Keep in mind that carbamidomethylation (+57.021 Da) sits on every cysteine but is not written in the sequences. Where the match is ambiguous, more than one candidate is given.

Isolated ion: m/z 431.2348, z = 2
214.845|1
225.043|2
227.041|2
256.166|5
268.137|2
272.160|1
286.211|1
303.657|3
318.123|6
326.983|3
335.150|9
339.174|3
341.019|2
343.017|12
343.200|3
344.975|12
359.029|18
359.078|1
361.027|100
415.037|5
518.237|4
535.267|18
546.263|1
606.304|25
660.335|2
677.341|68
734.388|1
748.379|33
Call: LAAAK(lac)CR, probability 65% / IAAAK(lac)CR, probability 25%
The I/L forms fit the peaks equally well.
Ions assigned for the leading candidate:
677.341 y5
748.379 y6
606.304 y4
535.267 y3
335.150 y2
318.123 y2-17
256.166 b3
518.237 y3-17
339.174 y5^2
343.200 int(AAK(lac))
303.657 y4^2
272.160 int(AK(lac))

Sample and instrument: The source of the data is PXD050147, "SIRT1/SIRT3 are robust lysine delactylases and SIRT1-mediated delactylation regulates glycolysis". Species of origin: Homo sapiens. The sample: strain: HepG2; material: cells; health: hepatoblastoma; genotype: wild type; extract: lysine lactylation peptide enrichment (pan anti-Kla). Proteins were proteolysed with trypsin. Precursors were fragmented using HCD; instrument: Q Exactive HF.